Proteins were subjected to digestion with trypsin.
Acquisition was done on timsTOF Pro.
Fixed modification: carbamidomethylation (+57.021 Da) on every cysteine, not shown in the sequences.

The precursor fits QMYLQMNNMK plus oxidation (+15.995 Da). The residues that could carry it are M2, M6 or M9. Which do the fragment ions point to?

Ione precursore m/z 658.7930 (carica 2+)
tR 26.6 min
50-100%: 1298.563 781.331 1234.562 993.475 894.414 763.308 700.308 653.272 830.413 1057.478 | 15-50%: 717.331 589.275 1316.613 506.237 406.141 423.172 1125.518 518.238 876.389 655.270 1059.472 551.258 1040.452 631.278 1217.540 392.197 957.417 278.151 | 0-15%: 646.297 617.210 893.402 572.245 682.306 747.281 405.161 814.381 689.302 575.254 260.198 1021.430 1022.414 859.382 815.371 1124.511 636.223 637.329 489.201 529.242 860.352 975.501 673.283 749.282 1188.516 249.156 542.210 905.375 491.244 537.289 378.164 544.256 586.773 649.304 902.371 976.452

Ion(s) y2 at 278.151, y3 at 392.197 and y4 at 506.237: match for M6, no match for M9. It is M6, and not M2, that fits y5 at 653.272, y6 at 781.331 and y7 at 894.414. Site = M6; peptide = QMYLQM[+15.9949]NNMK.

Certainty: almost certain, 99%
Peaks accounted for:
m/z 781.331: y6
m/z 993.475: y8-64
m/z 894.414: y7
m/z 653.272: y5
m/z 830.413: y7-64
m/z 1057.478: y8
m/z 717.331: y6-64
m/z 589.275: y5-64
m/z 506.237: y4
m/z 406.141: b3-17
m/z 423.172: b3
m/z 518.238: b4-18
m/z 1040.452: y8-17
m/z 392.197: y3
m/z 278.151: y2
m/z 646.297: b5-18
m/z 405.161: b3-18
m/z 1124.511: y9-64
m/z 529.242: y8^2
m/z 1188.516: y9